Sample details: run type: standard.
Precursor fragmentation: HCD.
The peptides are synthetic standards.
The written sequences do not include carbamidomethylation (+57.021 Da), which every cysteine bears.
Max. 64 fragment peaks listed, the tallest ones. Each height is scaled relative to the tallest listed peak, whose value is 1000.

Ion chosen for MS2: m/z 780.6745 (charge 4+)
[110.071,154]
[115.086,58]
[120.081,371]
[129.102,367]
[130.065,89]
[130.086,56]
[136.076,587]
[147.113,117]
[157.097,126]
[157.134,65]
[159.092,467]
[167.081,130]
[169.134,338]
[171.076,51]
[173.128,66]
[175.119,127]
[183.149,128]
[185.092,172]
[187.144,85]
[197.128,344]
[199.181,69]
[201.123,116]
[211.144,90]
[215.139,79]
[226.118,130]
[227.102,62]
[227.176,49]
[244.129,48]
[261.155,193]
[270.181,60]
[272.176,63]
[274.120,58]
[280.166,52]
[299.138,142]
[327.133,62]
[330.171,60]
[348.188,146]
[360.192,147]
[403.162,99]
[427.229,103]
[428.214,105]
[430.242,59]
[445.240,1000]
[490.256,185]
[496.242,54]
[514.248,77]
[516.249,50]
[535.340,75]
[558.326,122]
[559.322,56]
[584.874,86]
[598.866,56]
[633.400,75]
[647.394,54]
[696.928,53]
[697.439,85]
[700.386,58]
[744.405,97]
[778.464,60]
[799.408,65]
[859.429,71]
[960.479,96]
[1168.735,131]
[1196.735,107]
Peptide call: FWRPLKLGVVPVYYGSPSITDWLPSNK
Probability: 0.99
Modifications: none | Molecular formula: C151H223N35O37 | Monoisotopic mass: 3118.6644 Da | Error: +1.4 ppm | Matched intensity: 81% | Bond coverage: 14 of 26 | Residues the ladder does not order: F1-R3, P4-L5, K6-V10, Y14-I19
Ions assigned:
[110.071,154] ?
[115.086,58] ?
[120.081,371] Imm-F
[129.102,367] y1-H2O
[130.065,89] ?
[130.086,56] y1-NH3
[136.076,587] Imm-Y
[147.113,117] y1
[157.097,126] int(GV)
[157.134,65] ?
[159.092,467] Imm-W
[167.081,130] int(SP-H2O)
[169.134,338] int(VP-CO)
[171.076,51] ?
[173.128,66] int(SI-CO)
[175.119,127] ?
[183.149,128] int(PL-CO)
[185.092,172] int(SP)
[187.144,85] int(IT-CO)
[197.128,344] int(VP)
[199.181,69] ?
[201.123,116] int(SI)
[211.144,90] int(PL)
[215.139,79] int(IT)
[226.118,130] ?
[227.102,62] ?
[227.176,49] ?
[244.129,48] y2-NH3
[261.155,193] y2
[270.181,60] int(LGV)
[272.176,63] ?
[274.120,58] ?
[280.166,52] ?
[299.138,142] int(YY-CO)
[327.133,62] int(YY)
[330.171,60] ?
[348.188,146] y3
[360.192,147] int(PVY)
[403.162,99] int(TDW)
[427.229,103] y4-H2O
[428.214,105] y4-NH3
[430.242,59] ?
[445.240,1000] y4
[490.256,185] b3
[496.242,54] ?
[514.248,77] int(PSITD)
[516.249,50] int(ITDW)
[535.340,75] ?
[558.326,122] y5
[559.322,56] ?
[584.874,86] ?
[598.866,56] b10^2
[633.400,75] ?
[647.394,54] b11^2
[696.928,53] b12^2
[697.439,85] ?
[700.386,58] b5
[744.405,97] y6
[778.464,60] b13^2
[799.408,65] ?
[859.429,71] y7
[960.479,96] y8
[1168.735,131] a10
[1196.735,107] b10